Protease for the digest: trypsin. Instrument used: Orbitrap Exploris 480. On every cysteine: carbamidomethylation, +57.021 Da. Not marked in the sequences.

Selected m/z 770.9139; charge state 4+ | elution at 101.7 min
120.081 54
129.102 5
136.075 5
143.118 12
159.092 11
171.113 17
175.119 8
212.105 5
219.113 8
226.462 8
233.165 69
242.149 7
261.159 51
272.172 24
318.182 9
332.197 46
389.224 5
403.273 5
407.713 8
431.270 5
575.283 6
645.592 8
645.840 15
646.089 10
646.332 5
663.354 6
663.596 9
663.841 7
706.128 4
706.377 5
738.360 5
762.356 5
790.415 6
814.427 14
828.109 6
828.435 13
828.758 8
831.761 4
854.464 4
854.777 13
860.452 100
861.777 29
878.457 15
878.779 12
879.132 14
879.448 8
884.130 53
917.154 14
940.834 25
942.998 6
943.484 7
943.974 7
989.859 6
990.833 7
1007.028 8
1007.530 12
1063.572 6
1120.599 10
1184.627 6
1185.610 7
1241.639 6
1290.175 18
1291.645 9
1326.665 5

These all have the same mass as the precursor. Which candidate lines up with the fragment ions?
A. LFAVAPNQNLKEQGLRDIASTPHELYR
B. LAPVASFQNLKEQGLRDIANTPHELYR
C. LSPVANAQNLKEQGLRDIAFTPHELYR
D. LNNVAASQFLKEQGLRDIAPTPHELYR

Chosen: A (LFAVAPNQNLKEQGLRDIASTPHELYR). b and y ions that find a matching peak: 21 for A, 4 for B, 4 for C and 5 for D.

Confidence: firm
Fragment annotation: 120.08 Imm-F | 136.08 Imm-Y | 143.12 int(AV-CO) | 171.11 int(AV) | 175.12 y1 | 212.11 int(PN) | 219.11 int(FA) | 233.17 a2 | 242.15 int(AVA) | 261.16 b2 | 318.18 int(FAV) | 332.20 b3 | 403.27 a4 | 407.71 y6++ | 431.27 b4 | 663.35 b12++ | 814.43 y6 | 828.11 y21+++ | 860.45 y22+++ | 878.46 y15++ | 884.13 y23+++ | 917.15 y24+++ | 940.83 y25+++ | 943.00 y16++ | 989.86 y26+++ | 1007.03 y17++ | 1007.53 y17++ M+1 | 1063.57 y18++ | 1120.60 y19++ | 1184.63 y20++ | 1241.64 y21++ | 1290.18 y22++